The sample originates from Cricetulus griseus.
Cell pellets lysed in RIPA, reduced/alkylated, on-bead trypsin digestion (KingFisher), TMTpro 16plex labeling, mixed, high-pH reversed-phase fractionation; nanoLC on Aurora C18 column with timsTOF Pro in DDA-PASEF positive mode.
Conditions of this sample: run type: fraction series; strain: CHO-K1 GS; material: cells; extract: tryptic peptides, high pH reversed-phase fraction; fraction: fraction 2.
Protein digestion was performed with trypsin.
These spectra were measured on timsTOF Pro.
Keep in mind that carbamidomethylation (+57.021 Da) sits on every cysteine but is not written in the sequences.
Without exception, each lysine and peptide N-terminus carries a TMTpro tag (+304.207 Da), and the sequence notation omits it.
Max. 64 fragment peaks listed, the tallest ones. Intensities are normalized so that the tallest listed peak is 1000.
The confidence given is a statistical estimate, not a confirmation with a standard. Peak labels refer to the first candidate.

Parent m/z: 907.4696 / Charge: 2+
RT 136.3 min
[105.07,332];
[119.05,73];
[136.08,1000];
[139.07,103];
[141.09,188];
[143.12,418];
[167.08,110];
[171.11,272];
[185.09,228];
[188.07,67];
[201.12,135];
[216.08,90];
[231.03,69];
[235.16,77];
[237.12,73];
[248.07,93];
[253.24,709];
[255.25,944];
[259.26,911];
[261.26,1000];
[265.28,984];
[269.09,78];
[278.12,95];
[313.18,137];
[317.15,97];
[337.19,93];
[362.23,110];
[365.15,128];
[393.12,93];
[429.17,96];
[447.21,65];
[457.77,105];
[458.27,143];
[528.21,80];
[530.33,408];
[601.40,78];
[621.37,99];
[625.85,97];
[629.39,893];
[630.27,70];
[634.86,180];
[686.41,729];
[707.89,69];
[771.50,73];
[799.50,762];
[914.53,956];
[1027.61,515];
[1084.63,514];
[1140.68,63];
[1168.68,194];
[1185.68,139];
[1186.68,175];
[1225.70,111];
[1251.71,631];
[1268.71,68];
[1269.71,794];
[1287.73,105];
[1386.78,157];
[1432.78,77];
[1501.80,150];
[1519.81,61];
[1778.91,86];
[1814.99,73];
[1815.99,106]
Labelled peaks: y(2) = 278.12, y(3) = 365.15, y(4) = 528.21, b(1) = 362.23, b(3) = 530.33, b(4) = 629.39, b(5) = 686.41, b(6) = 799.50, b(7) = 914.53, b(8) = 1027.61, b(9) = 1084.63, b(10) = 1185.68, b(11)-18 = 1268.71, a(4) = 601.40, a(6) = 771.50, Y immonium = 136.08, b(10)+i = 1186.68
Interpretation: GPAVGIDLGTTYSCV, firm, 99%
Mods: only the fixed ones
Elemental formula: C73[13C]7H129N17[15N]2O26S
Calculated mass: 1812.9252 Da
Mass error: -0.3 ppm
Explained intensity: 38%
Backbone bonds with an ion: 12 of 14
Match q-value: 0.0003
Peptide ends: one end was not made by the enzyme
Order not shown by the fragments: P2-A3, C14-V15